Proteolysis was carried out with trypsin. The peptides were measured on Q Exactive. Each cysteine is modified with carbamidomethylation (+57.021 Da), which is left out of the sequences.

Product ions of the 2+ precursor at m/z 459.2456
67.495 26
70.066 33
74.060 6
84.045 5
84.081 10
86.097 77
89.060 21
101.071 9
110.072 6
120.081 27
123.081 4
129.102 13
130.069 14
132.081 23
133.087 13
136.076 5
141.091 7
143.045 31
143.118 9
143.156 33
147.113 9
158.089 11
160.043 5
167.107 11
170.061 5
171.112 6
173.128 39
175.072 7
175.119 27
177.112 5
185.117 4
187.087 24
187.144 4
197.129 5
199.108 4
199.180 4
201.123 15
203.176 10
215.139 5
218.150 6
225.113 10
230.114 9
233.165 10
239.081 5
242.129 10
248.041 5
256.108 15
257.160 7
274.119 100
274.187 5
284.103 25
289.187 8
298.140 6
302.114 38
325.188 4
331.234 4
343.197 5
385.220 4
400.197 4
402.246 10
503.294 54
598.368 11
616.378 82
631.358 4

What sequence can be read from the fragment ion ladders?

The neutral mass is 916.477 Da for the 2+ precursor at m/z 459.2456.

The y series goes from the C-terminus, and its starting value is water plus a proton (19.018):
y1 175.119: +156.101 = R
y2 274.187: +99.068 = V
y3 402.246: +128.059 = Q
y4 503.294: +101.048 = T
y5 616.378: +113.084 = L/I
The last y ion falls 301.11 short of MH+, which corresponds to tentatively D + W, order unknown

Putting the steps together: {301.11}LTQVR. This is not a full sequence. L stands for leucine or isoleucine, which have the same mass.

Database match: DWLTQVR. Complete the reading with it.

DW weighs 301.106, for the gap of 301.11.
Calculated mass 916.477 Da; observed 916.477 Da.

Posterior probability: 99%
Matched peaks: 74.060 Imm-T; 84.045 Imm-Q-NH3; 86.097 Imm-L/I; 101.071 Imm-Q; 175.119 y1; 187.144 int LT-CO; 197.129 int LT-H2O; 215.139 int LT; 230.114 int TQ; 257.160 y2-NH3; 274.119 a2; 274.187 y2; 284.103 b2-H2O; 302.114 b2; 325.188 int LTQ-H2O; 343.197 int LTQ; 385.220 y3-NH3; 402.246 y3; 503.294 y4; 598.368 y5-H2O; 616.378 y5